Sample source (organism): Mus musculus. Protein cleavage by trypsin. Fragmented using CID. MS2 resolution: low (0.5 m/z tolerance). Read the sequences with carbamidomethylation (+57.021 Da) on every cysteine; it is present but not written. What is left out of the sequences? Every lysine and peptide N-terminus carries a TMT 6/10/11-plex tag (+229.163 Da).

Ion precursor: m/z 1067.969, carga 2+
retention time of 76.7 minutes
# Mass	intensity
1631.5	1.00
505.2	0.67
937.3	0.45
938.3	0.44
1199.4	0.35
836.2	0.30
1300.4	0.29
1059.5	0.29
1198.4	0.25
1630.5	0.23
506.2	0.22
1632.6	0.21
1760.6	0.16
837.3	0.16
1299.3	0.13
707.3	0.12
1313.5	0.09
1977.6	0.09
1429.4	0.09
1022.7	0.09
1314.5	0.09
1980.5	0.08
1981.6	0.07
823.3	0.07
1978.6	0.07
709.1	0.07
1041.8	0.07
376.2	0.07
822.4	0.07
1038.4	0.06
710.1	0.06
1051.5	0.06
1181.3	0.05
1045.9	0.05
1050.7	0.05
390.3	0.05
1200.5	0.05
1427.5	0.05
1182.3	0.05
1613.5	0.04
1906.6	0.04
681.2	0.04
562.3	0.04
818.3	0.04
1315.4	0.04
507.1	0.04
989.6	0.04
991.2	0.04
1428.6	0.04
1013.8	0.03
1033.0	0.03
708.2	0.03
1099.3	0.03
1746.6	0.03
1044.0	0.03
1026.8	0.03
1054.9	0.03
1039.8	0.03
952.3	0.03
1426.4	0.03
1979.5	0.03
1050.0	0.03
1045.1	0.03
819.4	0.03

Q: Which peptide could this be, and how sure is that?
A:
1. CDGFLDCSDESDEK (confidence 99%)

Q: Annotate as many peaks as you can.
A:
* 376.2 = y1
* 390.3 = b1
* 505.2 = y2
* 506.2 = y2 13C
* 562.3 = b3
* 681.2 = a4
* 707.3 = y4
* 708.2 = y4 13C
* 709.1 = b4
* 818.3 = y5-H2O
* 822.4 = b5
* 836.2 = y5
* 837.3 = y5 13C
* 937.3 = b6
* 1038.4 = y7
* 1181.3 = y8-NH3
* 1182.3 = y8-NH3 13C
* 1198.4 = y8
* 1299.3 = b9
* 1313.5 = y9
* 1314.5 = y9 13C
* 1426.4 = y10
* 1630.5 = b12 or y12

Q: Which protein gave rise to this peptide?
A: Sortilin-related receptor (Sorl1, O88307), residues 1534 to 1547.

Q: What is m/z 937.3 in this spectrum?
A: m/z 937.3 is identified as b6, representing the first 6 residues (CDGFLD), charge 1+.

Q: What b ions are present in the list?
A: b1, b3, b4, b5, b6 and b9.